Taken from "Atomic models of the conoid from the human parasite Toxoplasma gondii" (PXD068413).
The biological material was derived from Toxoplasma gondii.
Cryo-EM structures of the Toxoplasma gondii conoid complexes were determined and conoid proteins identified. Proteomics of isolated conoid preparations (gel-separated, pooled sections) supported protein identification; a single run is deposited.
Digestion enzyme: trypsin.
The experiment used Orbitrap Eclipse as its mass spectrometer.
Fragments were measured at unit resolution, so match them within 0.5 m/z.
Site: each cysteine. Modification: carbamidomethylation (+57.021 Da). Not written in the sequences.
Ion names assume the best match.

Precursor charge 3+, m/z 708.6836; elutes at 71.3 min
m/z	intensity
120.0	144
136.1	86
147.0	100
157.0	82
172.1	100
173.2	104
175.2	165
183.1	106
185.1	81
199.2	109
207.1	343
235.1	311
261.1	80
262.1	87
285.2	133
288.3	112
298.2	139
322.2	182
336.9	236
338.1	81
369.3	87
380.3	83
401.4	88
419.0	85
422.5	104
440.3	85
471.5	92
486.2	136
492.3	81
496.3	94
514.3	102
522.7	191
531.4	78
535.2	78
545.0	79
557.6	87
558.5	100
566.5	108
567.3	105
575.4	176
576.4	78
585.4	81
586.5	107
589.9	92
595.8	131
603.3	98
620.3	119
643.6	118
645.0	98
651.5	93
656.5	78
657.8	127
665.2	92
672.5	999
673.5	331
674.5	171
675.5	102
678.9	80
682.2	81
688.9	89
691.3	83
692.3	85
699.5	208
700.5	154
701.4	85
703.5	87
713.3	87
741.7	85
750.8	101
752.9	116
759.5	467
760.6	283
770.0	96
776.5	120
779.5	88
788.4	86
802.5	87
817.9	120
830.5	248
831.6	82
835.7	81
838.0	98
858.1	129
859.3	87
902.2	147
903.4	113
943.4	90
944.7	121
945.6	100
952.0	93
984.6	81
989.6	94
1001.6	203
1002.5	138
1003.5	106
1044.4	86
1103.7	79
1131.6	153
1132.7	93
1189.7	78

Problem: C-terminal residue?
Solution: It is arginine (R).

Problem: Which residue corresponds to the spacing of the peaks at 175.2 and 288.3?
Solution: The two peaks differ by 113.1; this matches leucine or isoleucine (L/I), residue mass 113.1.

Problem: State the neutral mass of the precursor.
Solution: The value is 2123.029 Da, the product of (m/z − 1.00728) and 3.

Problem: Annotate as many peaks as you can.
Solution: 175.2 y1, 288.3 y2, 401.4 y3, 575.4 y5, 672.5 y6, 336.9 y6++, 759.5 y7, 830.5 y8, 944.7 y9, 1001.6 y10, 1189.7 y12, 902.2 y18++, 235.1 b2, 322.2 b3, 603.3 b6, 514.3 b5-H2O, 656.5 b7-H2O, 207.1 a2, 120.0 Imm-F, 576.4 y5 M+1, 673.5 y6 M+1, 760.6 y7 M+1, 831.6 y8 M+1, 1002.5 y10 M+1

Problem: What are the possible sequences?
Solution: SFSPLAAM[Oxidation]NSTGNASPSSLLR
Match probability: 99%
Not ruled out: none in contention

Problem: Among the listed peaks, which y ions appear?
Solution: y1, y2, y3, y5, y6, y7, y8, y9, y10, y12 and y18.